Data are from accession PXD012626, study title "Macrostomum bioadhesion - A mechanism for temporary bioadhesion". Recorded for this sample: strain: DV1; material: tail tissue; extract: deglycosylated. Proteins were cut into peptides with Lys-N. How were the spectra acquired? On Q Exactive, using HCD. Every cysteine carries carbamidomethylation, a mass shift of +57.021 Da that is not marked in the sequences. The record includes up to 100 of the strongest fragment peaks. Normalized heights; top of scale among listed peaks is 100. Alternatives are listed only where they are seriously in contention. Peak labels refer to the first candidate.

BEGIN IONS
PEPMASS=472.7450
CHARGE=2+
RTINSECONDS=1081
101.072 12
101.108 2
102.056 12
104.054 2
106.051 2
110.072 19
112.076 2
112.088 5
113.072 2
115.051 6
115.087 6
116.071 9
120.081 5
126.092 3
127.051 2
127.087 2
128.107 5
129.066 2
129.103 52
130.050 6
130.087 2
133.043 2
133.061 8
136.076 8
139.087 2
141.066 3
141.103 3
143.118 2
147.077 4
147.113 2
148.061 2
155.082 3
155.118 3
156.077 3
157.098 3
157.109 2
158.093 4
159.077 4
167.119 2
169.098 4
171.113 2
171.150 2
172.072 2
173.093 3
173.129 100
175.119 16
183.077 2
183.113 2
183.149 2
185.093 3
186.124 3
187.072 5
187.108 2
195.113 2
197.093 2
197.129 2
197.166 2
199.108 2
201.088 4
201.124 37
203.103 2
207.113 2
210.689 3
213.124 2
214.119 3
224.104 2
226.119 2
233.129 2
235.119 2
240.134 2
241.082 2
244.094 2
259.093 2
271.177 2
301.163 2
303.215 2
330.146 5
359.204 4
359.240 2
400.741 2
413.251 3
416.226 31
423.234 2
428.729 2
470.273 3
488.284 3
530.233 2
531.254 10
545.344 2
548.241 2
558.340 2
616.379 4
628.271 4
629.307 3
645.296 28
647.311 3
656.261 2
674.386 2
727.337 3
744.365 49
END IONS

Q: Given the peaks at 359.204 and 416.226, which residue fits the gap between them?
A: That is a gap of 57.022, so it matches glycine (G) (residue mass 57.021).

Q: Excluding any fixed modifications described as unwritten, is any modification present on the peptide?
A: No, nothing to report.

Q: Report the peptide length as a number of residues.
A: 9 residues.

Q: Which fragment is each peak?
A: y1 +P at 116.071 | y3 +SR at 359.204 | y4 +G at 416.226 | y5 +D at 531.254 | y6 +N at 645.296 | y7 +V at 744.365 | b2 +TV at 201.124 | y6-NH3 at 628.271 | y7-NH3 at 727.337 | b2-H2O at 183.113 | a2 at 173.129 | internal VN-CO at 186.124 | internal VN at 214.119 | internal GSR at 301.163 | imm. R-NH3 at 112.088

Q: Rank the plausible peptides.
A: TVVNDGSRP (prob. 0.99)

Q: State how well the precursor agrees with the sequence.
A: The theoretical value, m/z 472.7434, yields a relative error of +3.3 ppm.

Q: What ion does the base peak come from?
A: Assignment for m/z 173.129: a2, i.e. the first 2 residues (TV), charge 1+, minus CO.